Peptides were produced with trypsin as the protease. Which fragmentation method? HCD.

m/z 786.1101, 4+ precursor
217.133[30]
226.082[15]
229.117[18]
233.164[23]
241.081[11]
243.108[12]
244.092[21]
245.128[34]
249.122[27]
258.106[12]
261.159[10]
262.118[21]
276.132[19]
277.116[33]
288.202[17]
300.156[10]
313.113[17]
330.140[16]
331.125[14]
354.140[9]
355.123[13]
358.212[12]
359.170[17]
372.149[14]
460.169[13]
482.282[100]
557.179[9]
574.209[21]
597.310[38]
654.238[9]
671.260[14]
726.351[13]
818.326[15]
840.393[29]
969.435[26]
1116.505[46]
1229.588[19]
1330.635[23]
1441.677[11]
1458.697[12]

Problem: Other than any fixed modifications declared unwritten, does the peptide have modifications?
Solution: Yes, the peptide carries deamidation on N22.

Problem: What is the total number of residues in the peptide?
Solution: It contains 26 residues.

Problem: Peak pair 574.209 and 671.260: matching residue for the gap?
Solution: The observed gap, 97.051, agrees with the residue mass of proline (P), 97.053.

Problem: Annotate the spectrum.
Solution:
  482.282 y4
  1116.505 y9
  597.310 y5
  245.128 int PF
  277.116 int FE
  217.133 int PF-CO
  840.393 y7
  249.122 int FE-CO
  969.435 y8
  233.164 int FI-CO
  1330.635 y11
  574.209 b5
  244.092 int DQ
  1229.588 y10
  276.132 int QF
  313.113 b3-H2O
  288.202 y2
  359.170 int NPF
  330.140 int SNQ
  818.326 b7
  331.125 b3
  671.260 b6
  372.149 int QEN
  726.351 y6
  460.169 b4
  358.212 int PFI
  258.106 int QE
  243.108 int NQ
  1458.697 y12
  1441.677 y12-NH3
  261.159 int FI
  354.140 int QEN-H2O
  654.238 b6-NH3
  557.179 b5-NH3

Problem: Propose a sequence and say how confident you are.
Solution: SDQENPFIFESNQFQTLFENEN[+0.9840]GHIR, very high

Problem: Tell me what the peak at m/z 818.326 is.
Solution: The ion observed at m/z 818.326 is b7. It represents the first 7 residues (SDQENPF), charge 1+.

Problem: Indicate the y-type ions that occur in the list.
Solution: y2, y4, y5, y6, y7, y8, y9, y10, y11 and y12.

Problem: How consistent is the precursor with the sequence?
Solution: The m/z calculates to 786.1101, so the error is 0.0 ppm.